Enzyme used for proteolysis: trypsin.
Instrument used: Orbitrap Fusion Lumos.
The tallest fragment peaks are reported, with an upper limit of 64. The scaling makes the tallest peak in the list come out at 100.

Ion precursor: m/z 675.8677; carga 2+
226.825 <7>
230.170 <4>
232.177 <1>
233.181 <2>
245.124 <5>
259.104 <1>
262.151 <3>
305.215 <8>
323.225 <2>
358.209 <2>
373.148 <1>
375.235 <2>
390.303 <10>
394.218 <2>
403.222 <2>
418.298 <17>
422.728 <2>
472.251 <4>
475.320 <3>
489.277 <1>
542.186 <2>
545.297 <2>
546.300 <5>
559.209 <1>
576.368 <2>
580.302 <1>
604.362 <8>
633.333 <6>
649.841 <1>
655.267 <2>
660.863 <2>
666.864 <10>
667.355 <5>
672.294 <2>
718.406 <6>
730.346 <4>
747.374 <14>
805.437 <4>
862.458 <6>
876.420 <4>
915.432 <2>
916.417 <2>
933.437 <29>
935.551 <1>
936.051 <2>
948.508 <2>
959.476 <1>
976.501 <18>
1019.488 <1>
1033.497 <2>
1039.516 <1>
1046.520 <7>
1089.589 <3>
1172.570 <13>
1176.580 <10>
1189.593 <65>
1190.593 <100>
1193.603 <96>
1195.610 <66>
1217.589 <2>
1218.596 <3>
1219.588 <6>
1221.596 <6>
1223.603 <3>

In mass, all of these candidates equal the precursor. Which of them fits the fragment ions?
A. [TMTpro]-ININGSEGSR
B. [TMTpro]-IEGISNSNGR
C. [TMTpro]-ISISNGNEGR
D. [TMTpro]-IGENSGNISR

[TMTpro]-IGENSGNISR, candidate D. b and y ions matched in the spectrum: 4 for A, 4 for B, 2 for C and 16 for D.

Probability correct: 99%
Assignments: 933.437 y9, 976.501 b7, 418.298 b1, 747.374 y7, 666.864 parent-H2O++, 390.303 a1, 305.215 cleaved tag, 604.362 b3, 862.458 b6, 718.406 b4, 633.333 y6, 667.355 parent-NH3++, 245.124 y2-NH3, 546.300 y5, 730.346 y7-NH3, 472.251 y4-NH3, 876.420 y8, 805.437 b5, 475.320 b2, 1089.589 b8, 262.151 y2, 375.235 y3, 948.508 a7, 576.368 a3, 915.432 y9-H2O, 358.209 y3-NH3, 916.417 y9-NH3, 489.277 y4, 259.104 NSG internal, 959.476 b7-NH3, 373.148 NSGN internal